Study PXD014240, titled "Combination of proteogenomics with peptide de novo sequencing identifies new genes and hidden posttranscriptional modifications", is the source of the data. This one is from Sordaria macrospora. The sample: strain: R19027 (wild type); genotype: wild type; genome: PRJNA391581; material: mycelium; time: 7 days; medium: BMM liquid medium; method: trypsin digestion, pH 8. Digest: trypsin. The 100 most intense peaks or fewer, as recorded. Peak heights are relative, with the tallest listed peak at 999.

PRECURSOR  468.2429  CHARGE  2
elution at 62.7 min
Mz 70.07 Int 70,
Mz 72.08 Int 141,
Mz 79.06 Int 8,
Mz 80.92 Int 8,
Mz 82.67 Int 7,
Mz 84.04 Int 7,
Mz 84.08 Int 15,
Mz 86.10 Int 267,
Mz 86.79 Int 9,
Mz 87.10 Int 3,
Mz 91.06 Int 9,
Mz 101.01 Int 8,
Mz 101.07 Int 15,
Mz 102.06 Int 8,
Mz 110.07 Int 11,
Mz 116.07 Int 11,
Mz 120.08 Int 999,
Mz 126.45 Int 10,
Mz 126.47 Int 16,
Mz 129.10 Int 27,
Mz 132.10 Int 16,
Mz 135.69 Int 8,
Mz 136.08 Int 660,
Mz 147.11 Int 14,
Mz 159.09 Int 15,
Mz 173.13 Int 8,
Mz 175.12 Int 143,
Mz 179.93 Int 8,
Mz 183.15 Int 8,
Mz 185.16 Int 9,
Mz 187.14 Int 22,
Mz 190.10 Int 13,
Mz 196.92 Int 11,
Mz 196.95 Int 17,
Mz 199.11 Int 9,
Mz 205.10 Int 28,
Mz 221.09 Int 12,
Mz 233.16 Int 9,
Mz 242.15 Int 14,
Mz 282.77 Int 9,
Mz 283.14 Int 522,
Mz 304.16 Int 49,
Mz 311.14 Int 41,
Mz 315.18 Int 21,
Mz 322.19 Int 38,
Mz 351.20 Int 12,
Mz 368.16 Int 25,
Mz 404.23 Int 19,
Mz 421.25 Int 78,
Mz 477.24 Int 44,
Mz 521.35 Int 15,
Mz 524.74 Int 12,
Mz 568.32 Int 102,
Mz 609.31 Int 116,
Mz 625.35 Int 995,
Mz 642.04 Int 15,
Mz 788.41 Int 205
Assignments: 72.08 is Imm-V, 120.08 is Imm-F, 136.08 is Imm-Y, 175.12 is y1, 205.10 is internal-GF, 221.09 is internal-YG, 283.14 is a2, 304.16 is internal-GFV, 311.14 is b2, 322.19 is y2, 368.16 is b3, 404.23 is y3-NH3, 421.25 is y3, 568.32 is y4, 625.35 is y5, 788.41 is y6
Candidate peptides: {"FYGFVFR": "99%"}
Mods: none
Explained intensity: 81%
Bond coverage: 6 of 6
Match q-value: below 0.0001
Source protein: Polysaccharide lyase (SMACR_09293, A0A8S9A3G3)
Taxon: Sordaria macrospora
Measured neutral mass: 934.471 Da
Order not fixed by the main ion series: none